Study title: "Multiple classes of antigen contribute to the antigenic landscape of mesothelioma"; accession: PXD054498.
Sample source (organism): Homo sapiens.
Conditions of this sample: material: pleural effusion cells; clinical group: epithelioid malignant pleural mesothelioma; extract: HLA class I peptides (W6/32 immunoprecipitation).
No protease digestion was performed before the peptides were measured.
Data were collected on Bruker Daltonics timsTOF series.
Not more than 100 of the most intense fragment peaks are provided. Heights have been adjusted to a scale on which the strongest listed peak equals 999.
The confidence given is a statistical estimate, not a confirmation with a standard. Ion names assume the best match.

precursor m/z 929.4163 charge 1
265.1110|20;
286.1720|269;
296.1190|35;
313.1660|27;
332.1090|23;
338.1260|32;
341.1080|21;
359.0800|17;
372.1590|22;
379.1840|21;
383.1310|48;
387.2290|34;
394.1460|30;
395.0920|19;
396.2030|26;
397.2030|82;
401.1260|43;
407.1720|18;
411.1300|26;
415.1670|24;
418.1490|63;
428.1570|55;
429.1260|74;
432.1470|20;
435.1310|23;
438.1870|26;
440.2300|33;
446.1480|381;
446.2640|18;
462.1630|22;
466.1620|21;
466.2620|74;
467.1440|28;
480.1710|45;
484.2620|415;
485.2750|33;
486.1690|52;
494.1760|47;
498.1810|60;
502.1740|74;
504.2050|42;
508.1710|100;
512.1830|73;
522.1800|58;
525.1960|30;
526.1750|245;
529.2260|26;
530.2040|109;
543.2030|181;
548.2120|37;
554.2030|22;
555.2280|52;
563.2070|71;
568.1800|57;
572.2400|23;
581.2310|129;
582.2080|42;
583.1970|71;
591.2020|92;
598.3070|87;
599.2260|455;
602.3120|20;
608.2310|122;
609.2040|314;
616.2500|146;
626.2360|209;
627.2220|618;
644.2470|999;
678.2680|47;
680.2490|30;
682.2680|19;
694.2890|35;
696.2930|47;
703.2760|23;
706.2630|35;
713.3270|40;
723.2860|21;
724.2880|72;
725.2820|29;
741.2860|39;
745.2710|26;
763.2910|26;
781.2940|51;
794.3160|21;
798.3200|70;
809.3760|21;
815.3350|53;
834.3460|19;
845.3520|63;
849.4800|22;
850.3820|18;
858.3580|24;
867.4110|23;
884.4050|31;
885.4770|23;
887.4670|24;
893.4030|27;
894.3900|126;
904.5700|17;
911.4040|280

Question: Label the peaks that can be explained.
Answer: 286.1720 -> y3 +PGI | 387.2290 -> y4 +T | 484.2620 -> y5 +P | 598.3070 -> y6 +N | 713.3270 -> y7 +D | 332.1090 -> b3 +SED | 446.1480 -> b4 +N | 543.2030 -> b5 +P | 644.2470 -> b6 +T | 741.2860 -> b7 +P | 798.3200 -> b8 +G | 466.2620 -> y5-H2O | 696.2930 -> y7-NH3 | 428.1570 -> b4-H2O | 429.1260 -> b4-NH3 | 525.1960 -> b5-H2O | 526.1750 -> b5-NH3 | 626.2360 -> b6-H2O | 627.2220 -> b6-NH3 | 723.2860 -> b7-H2O | 724.2880 -> b7-NH3 | 781.2940 -> b8-NH3 | 418.1490 -> a4 | 616.2500 -> a6 | 911.4040 -> parent-H2O | 725.2820 -> b7-NH3 M+1

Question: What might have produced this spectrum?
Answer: SEDNPTPGI [0.99]

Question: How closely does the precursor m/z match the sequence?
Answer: Calc. m/z 929.4211, error -5.1 ppm.

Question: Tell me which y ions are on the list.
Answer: y3, y4, y5, y6 and y7.

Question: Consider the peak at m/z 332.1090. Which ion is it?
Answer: m/z 332.1090, ion b3, the first 3 residues (SED), charge 1+.

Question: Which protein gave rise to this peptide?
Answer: Legumain (LGMN, Q99538), residues 77 to 85.